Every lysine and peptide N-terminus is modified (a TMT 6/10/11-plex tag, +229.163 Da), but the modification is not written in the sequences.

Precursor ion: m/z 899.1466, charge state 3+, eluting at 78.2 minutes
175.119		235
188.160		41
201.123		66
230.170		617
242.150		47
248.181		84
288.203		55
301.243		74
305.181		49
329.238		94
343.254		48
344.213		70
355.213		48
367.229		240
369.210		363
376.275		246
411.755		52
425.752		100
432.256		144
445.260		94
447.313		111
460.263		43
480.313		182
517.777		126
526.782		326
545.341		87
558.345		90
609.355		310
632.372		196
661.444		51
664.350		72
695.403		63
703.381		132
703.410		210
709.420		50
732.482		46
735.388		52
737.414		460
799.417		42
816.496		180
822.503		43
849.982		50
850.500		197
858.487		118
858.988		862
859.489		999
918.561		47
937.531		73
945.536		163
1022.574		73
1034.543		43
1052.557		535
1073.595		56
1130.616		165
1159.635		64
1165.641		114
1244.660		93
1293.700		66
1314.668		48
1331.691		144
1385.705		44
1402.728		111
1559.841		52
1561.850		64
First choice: HIEQISDIQASNGQELASLGSLR
Probability correct: 99%
Close rivals: -
Elemental formula: C111[13C]4H192N33[15N]O40
Monoisotopic mass: 2694.4140 Da
Intensity explained: 61%
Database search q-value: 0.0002
Measured neutral mass: 2694.418 Da
Matched peaks:
175.119 y1
201.123 IS internal
230.170 tag ion
242.150 QI internal
288.203 y2
305.181 b3(2+)
367.229 b1
369.210 b4(2+)
425.752 b5(2+)
432.256 y4
460.263 b6-H2O(2+)
480.313 b2
517.777 b7-H2O(2+)
526.782 b7(2+)
545.341 y5
609.355 b3
632.372 y6
703.410 y7
709.420 a4
737.414 b4
816.496 y8
822.503 a5
850.500 b5
937.531 b6
945.536 y9
1034.543 b7-H2O
1052.557 b7
1073.595 y10
1130.616 y11
1165.641 b8
1244.660 y12
1293.700 b9
1314.668 y13-NH3
1331.691 y13
1385.705 y14-NH3
1402.728 y14

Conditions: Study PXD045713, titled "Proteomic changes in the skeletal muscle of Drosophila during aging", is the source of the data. The origin of the sample is Drosophila melanogaster. Digestion enzyme: trypsin. Instrument: Orbitrap Fusion; fragmentation: HCD.